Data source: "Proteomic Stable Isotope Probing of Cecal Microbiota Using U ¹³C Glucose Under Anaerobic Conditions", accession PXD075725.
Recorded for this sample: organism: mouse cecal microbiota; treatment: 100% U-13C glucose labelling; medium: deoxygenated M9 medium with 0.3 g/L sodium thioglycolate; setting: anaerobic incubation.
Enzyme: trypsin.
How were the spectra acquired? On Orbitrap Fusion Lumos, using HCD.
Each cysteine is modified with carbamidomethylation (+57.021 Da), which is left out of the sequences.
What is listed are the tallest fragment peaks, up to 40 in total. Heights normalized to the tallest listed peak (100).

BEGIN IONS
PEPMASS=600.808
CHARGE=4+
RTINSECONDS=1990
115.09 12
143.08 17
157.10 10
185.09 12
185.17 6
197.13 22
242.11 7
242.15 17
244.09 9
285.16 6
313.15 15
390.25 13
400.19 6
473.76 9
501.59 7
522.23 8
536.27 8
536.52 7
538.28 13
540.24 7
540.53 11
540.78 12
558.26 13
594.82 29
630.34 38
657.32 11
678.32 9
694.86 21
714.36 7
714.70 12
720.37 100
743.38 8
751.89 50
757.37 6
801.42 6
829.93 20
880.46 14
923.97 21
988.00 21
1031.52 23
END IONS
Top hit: AAVPSGASTGVNEALELRDGDKSR
P(correct): 0.99
Calculated monoisotopic mass: 2399.2041 Da
Bond coverage: 15 of 23
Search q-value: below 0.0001
Precursor neutral mass: 2399.203 Da
Residues the ladder does not order: G6-A7, L17-D21, K22-R24
Ion assignments: {"115.09": "a(2)", "143.08": "b(2)", "157.10": "internal-GV", "185.09": "internal-PS", "197.13": "internal-VP", "242.11": "internal-PSG", "242.15": "b(3)", "244.09": "internal-NE", "313.15": "internal-PSGA", "390.25": "y(3)", "400.19": "internal-GVNE", "473.76": "y(8)++", "501.59": "y(13)+++", "538.28": "y(9)++", "540.53": "y(21)++++", "540.78": "y(21)++++ isotope", "594.82": "y(10)++", "630.34": "y(11)++", "694.86": "y(12)++", "720.37": "y(21)+++", "743.38": "y(13)-NH3++", "751.89": "y(13)++", "801.42": "y(14)++", "829.93": "y(15)++", "880.46": "y(16)++", "923.97": "y(17)++", "988.00": "y(19)++", "1031.52": "y(20)++"}